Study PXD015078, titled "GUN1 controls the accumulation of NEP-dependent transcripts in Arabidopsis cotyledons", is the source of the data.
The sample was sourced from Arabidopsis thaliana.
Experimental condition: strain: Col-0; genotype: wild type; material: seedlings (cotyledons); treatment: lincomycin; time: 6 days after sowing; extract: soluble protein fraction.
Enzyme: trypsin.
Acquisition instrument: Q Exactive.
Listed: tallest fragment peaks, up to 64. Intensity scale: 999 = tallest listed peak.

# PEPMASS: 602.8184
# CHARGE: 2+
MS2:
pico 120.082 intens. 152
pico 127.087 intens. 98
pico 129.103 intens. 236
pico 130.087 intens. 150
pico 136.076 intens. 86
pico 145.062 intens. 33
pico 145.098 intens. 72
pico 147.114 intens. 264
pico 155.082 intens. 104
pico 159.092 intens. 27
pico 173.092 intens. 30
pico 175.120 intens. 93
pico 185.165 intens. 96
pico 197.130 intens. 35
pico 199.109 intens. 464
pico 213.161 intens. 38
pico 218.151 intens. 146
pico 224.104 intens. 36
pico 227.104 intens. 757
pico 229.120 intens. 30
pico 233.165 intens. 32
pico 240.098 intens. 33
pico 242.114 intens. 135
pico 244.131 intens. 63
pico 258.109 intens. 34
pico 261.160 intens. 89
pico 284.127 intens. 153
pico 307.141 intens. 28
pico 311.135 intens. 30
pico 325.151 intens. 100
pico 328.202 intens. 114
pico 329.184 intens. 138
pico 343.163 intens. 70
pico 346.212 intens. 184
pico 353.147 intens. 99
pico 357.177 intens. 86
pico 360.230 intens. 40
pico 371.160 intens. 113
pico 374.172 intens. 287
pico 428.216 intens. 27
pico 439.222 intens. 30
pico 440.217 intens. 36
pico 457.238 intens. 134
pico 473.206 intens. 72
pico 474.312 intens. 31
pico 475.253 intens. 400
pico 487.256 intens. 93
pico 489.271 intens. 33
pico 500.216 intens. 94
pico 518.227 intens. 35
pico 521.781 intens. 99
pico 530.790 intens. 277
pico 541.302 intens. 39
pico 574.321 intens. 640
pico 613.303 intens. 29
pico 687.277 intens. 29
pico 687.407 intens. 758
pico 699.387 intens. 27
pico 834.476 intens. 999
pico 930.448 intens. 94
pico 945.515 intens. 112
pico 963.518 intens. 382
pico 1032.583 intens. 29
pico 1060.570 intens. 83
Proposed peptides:
1. SGPEFLVEQAK	almost certain, 99%
Modified residues: none
Molecular formula: C54H85N13O18
Calculated mass: 1203.6136 Da
Bonds covered: 9 of 10
Observed mass: 1203.622 Da
Identified fragments: y1 at 147.114, y2 at 218.151, y3 at 346.212, y4 at 475.253, y5 at 574.321, y6 at 687.407, y7 at 834.476, y8 at 963.518, y9 at 1060.570, y9++ at 530.790, b2 at 145.062, b3 at 242.114, b4 at 371.160, b5 at 518.227, y1-H2O at 129.103, y1-NH3 at 130.087, y3-H2O at 328.202, y3-NH3 at 329.184, y4-H2O at 457.238, y8-H2O at 945.515, y9-H2O++ at 521.781, b3-H2O at 224.104, b4-H2O at 353.147, b5-H2O at 500.216, b6-H2O at 613.303, a4 at 343.163, int. GP-CO at 127.087, int. GP at 155.082, int. LV-CO at 185.165, int. PE-CO at 199.109, int. LV at 213.161, int. PE at 227.104, int. VE at 229.120, int. FL-CO at 233.165, int. EQ-H2O at 240.098, int. EQ at 258.109, int. FL at 261.160, int. GPE at 284.127, int. VEQ at 357.177, int. FLV at 360.230, int. PEF at 374.172, int. VEQA at 428.216, int. PEFL at 487.256, int. EFLV at 489.271, imm F at 120.082